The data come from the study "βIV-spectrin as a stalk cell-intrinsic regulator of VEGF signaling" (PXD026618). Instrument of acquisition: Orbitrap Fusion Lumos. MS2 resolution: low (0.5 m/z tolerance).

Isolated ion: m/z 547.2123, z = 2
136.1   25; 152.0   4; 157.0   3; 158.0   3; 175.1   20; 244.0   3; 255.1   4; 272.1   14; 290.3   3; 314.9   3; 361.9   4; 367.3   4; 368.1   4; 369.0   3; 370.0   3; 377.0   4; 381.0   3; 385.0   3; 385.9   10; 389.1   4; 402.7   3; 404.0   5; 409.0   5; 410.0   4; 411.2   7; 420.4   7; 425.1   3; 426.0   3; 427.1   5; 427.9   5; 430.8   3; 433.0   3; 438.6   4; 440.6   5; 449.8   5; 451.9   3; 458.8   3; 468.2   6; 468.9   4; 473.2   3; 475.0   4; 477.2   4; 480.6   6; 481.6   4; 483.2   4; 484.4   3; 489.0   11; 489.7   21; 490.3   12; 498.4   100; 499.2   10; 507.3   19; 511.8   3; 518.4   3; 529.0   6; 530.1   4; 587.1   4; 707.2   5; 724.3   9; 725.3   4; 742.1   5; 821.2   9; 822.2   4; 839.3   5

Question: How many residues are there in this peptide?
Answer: It contains 8 residues.

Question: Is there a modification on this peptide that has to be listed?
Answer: Yes, record phosphorylation on S4.

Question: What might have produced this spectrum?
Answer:
1) RDHS(ph)NNDR: 0.99

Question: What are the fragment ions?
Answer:
mz,ion
175.1,y(1)
404.0,y(3)
272.1,b(2)
409.0,b(3)
157.0,y(1)-18
587.1,y(5)-98
724.3,y(6)-98
839.3,y(7)-98
255.1,b(2)-17
821.2,b(7)-98
244.0,a(2)
498.4,precursor-98^2
725.3,y(6)-98 M+1